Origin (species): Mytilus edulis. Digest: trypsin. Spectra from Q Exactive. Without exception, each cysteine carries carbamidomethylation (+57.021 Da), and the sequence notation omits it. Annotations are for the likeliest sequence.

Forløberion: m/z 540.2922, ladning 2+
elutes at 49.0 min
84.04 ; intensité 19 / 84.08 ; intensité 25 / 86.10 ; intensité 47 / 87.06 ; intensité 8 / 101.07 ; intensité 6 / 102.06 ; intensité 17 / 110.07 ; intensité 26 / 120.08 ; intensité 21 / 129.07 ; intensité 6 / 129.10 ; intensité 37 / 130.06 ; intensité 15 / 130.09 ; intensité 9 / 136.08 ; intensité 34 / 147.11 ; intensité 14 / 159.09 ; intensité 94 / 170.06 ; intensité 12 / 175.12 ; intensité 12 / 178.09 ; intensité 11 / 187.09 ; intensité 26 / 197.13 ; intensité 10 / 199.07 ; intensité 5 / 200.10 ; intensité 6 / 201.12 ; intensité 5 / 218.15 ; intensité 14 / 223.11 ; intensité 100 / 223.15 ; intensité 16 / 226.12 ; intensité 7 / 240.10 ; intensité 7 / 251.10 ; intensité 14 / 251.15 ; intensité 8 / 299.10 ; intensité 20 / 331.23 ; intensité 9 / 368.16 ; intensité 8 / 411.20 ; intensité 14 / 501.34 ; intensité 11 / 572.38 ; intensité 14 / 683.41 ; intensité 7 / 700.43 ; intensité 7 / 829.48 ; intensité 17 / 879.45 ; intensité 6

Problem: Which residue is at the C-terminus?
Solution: Lysine [K].

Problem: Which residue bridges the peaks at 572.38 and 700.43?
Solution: gap=128.05; residue=glutamine (Q); residue mass=128.06

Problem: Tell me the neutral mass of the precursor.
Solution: First m/z − 1.00728, then × 2: 1078.570 Da.

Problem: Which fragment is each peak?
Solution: 147.11 = y(1) +K | 218.15 = y(2) +A | 331.23 = y(3) +I | 501.34 = y(5) +GL | 572.38 = y(6) +A | 700.43 = y(7) +Q | 829.48 = y(8) +E | 251.10 = b(2) +SY | 129.10 = y(1)-H2O | 130.09 = y(1)-NH3 | 201.12 = y(2)-NH3 | 683.41 = y(7)-NH3 | 223.11 = a(2) | 129.07 = int AG | 200.10 = int QA | 84.04 = imm. E-H2O | 84.08 = imm. K-NH3 | 86.10 = imm. L/I | 101.07 = imm. Q | 102.06 = imm. E | 136.08 = imm. Y

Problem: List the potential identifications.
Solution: SYEQAGLIAK
Assignment confidence: high

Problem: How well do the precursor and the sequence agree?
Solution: +3.7 ppm, based on a calculated m/z of 540.2902.

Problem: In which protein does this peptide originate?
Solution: Gamma-soluble NSF attachment protein (MEDL_6358, A0A8S3QAW8), residues 106 to 115.

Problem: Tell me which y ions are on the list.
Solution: y1, y2, y3, y5, y6, y7 and y8.

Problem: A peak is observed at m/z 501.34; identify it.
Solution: That peak, m/z 501.34, is y(5): the last 5 residues (GLIAK), charge 1+.